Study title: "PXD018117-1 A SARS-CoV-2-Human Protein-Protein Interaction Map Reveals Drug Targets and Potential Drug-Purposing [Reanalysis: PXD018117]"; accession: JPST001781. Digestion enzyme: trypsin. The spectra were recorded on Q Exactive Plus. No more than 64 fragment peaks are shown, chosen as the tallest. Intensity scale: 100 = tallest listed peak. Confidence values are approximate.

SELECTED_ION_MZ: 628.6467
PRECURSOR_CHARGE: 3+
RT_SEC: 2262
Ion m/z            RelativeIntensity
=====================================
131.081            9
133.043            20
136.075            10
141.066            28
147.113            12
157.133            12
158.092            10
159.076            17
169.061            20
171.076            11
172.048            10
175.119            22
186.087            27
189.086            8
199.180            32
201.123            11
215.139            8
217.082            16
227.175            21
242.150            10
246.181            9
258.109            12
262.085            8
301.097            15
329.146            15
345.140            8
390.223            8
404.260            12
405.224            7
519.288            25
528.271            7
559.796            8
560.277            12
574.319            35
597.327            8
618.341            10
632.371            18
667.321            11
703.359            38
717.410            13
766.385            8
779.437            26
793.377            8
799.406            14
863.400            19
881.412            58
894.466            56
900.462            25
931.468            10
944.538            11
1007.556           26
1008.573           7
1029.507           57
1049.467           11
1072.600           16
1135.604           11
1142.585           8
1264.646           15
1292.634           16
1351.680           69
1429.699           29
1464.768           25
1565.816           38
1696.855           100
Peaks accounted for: 175.12: y(1)+ +R | 404.26: y(3)+ +TK | 519.29: y(4)+ +D | 632.37: y(5)+ +I | 779.44: y(6)+ +F | 390.22: y(6)++ | 894.47: y(7)+ +D | 1007.56: y(8)+ +L | 1135.60: y(9)+ +Q | 1264.65: y(10)+ +E | 1351.68: y(11)+ +S | 1464.77: y(12)+ +L | 1565.82: y(13)+ +T | 159.08: b(2)+ +AS | 158.09: y(1)-NH3+ | 559.80: y(9)-NH3++ | 141.07: b(2)-H2O+ | 301.10: b(3)-H2O+ | 131.08: a(2)+ | 345.14: internal SEQ | 133.04: immonium C(cam)
Assignment: ASC(+57.02)TLSEQLDFIDTKR
Probability correct: 0.99
Runners-up: none found
Elemental formula: C79H130N22O29S
Precursor error: +4.7 ppm
Matched intensity: 37%
Bonds covered: 13 of 15
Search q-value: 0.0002